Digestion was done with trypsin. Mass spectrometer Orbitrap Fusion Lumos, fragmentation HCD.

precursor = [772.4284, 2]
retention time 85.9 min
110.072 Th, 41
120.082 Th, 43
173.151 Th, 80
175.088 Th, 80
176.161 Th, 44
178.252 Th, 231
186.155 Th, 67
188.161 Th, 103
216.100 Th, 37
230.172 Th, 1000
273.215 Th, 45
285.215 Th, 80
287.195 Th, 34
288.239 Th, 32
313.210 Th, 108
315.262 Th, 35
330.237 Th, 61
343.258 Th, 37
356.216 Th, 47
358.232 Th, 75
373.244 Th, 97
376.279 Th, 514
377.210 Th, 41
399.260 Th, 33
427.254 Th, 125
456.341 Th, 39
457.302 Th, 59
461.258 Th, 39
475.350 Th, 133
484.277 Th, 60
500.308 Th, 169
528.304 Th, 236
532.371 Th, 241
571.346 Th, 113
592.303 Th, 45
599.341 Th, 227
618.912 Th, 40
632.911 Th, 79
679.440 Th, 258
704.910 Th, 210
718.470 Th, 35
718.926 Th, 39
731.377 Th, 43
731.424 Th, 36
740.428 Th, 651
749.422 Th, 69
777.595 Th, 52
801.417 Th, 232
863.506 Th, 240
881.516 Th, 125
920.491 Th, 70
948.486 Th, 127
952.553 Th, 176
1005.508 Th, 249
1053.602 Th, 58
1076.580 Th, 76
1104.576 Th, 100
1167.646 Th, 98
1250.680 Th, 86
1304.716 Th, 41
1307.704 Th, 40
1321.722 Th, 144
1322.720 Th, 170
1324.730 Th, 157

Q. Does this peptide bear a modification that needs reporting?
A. Yes. What should be reported: a TMT 6/10/11-plex tag on the N-terminus, oxidation on M1, oxidation on W5 and a TMT 6/10/11-plex tag on K9.

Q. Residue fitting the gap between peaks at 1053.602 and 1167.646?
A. That is a gap of 114.044, so it matches asparagine (N) (residue mass 114.043).

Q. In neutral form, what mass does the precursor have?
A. Result 1542.842 Da; calc: (m/z − 1.00728) × 2.

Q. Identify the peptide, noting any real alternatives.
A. [TMT6plex]-M[Oxidation]NTAW[Oxidation]FGVK[TMT6plex]
Confidence in the match: highly likely
Not ruled out: none in contention

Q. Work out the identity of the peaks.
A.
376.279 → y1 +K[TMT6plex]
475.350 → y2 +V
532.371 → y3 +G
679.440 → y4 +F
881.516 → y5 +W[Oxidation]
952.553 → y6 +A
1053.602 → y7 +T
1167.646 → y8 +N
377.210 → b1 +[TMT6plex]-M[Oxidation]
592.303 → b3 +NT
427.254 → b2-CH4SO
528.304 → b3-CH4SO
599.341 → b4-CH4SO
801.417 → b5-CH4SO
948.486 → b6-CH4SO
1005.508 → b7-CH4SO
1104.576 → b8-CH4SO
740.428 → precursor-CH4SO^2+
120.082 → Imm-F
230.172 → intact tag

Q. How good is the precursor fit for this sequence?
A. theoretical_mz=772.4208; error=+9.8 ppm.

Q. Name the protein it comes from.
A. Multifunctional fusion protein (secD, B8FQU8), residues 398 to 406.

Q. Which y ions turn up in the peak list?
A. y1, y2, y3, y4, y5, y6, y7 and y8.

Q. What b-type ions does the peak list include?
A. b1 and b3.